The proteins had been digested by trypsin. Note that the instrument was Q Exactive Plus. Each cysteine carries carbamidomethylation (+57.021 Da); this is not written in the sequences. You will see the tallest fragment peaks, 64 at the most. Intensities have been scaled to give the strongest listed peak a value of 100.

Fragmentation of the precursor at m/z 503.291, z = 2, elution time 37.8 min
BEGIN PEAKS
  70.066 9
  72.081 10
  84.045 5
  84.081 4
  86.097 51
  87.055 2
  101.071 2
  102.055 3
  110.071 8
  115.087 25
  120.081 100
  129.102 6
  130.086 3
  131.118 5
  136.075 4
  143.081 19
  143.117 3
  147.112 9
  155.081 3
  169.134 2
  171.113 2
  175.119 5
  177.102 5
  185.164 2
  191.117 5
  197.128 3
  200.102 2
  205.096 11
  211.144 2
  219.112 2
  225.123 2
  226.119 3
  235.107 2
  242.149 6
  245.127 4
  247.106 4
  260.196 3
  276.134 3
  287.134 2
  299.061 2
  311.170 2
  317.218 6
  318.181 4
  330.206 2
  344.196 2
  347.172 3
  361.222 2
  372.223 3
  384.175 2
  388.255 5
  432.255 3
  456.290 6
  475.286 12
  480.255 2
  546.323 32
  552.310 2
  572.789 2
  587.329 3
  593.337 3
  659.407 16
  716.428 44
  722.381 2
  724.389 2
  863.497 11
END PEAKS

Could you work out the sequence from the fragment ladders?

Precursor record: m/z 503.291 | charge 2+ | neutral mass 1004.567 Da.

From the C-terminus, the y series, with water plus one proton (19.018) as its origin:
y1 147.112: +128.094 = K
y2 260.196: +113.084 = L/I
y3 317.218: +57.022 = G
y4 388.255: +71.037 = A
y5 475.286: +87.031 = S
y6 546.323: +71.037 = A
y7 659.407: +113.084 = L/I
y8 716.428: +57.021 = G
y9 863.497: +147.069 = F
The gap from the last y ion to the whole peptide (MH+) is 142.08, which corresponds to possibly A + A

The b series goes from the N-terminus, and its starting value is a proton (1.007):
b2 143.081: +142.074 = possibly A + A
b4 347.172: +204.091 = possibly F + G (order not shown)

Combined: [gap 142.074]FGLASAGLK. These steps give only the mass of each gap. Any L could be I.

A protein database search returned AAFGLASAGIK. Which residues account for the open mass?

142.074 = AA (calculated 142.074)
Calculated mass 1004.565 Da; observed 1004.567 Da.

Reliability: confident
Assigned peaks:
m/z 84.081: immonium K-17
m/z 86.097: immonium L/I
m/z 115.087: a2
m/z 120.081: immonium F
m/z 129.102: y1-18
m/z 130.086: y1-17
m/z 143.081: b2
m/z 143.117: internal-GL-28
m/z 147.112: y1
m/z 171.113: internal-GL
m/z 177.102: internal-FG-28
m/z 191.117: internal-AF-28
m/z 205.096: internal-FG
m/z 219.112: internal-AF
m/z 242.149: internal-GLA
m/z 260.196: y2
m/z 276.134: internal-AFG
m/z 287.134: internal-ASAG
m/z 317.218: y3
m/z 318.181: internal-FGL
m/z 330.206: y7(2+)
m/z 347.172: b4
m/z 388.255: y4
m/z 432.255: y9(2+)
m/z 475.286: y5
m/z 546.323: y6
m/z 659.407: y7
m/z 716.428: y8
m/z 863.497: y9